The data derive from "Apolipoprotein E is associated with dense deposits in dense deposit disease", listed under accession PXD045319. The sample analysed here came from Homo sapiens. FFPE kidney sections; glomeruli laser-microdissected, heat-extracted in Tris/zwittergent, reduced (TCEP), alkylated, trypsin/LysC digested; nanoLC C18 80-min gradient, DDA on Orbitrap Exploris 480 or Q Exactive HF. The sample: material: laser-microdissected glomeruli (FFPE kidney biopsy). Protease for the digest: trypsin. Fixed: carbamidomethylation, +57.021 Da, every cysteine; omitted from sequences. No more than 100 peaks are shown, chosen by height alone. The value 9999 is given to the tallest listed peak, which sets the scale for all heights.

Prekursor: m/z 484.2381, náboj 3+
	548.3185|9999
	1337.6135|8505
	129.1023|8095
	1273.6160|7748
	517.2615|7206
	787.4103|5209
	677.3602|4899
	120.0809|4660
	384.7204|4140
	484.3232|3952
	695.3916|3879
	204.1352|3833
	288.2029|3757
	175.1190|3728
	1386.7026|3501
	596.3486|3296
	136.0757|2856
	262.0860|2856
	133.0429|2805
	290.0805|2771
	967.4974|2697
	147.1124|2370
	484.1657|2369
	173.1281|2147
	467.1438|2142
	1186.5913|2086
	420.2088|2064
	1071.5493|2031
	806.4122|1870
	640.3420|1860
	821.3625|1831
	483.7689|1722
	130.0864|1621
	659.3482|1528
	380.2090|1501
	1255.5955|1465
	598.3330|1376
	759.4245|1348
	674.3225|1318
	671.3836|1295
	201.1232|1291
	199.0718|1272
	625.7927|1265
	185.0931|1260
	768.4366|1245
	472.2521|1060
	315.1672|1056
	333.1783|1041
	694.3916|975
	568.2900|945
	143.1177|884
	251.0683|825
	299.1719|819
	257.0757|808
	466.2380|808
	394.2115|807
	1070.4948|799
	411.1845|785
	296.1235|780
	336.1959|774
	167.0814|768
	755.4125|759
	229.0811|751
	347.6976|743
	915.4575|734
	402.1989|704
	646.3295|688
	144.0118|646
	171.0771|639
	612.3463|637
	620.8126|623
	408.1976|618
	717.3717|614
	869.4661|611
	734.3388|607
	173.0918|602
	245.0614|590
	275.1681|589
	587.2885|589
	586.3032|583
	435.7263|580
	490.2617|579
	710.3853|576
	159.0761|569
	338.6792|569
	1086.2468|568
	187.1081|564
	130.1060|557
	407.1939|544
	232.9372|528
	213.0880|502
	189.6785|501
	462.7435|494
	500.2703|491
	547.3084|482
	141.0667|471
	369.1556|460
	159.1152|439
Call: ISN(deam)RPAFM(ox)PSEGK 50% / LSN(deam)RPAFM(ox)PSEGK 50%
Measured neutral mass: 1449.692 Da
Fragment assignments under the best match: 1337.61 y12 | 129.10 y1-H2O | 1273.62 y12-CH4SO | 517.26 y5 | 787.41 b7 | 120.08 Imm-F | 204.14 y2 | 967.50 b9-CH4SO | 147.11 y1 | 173.13 a2 | 1186.59 y11-CH4SO | 420.21 y4 | 640.34 b6 | 130.09 y1-NH3 | 201.12 b2 | 625.79 y11²⁺ | 472.25 b4 | 315.17 y3-H2O | 333.18 y3 | 568.29 y10²⁺ | 394.21 b7²⁺ | 915.46 y9-CH4SO | 402.20 y4-H2O | 612.35 a6 | 187.11 y2-NH3 | 130.11 y1-H2O 13C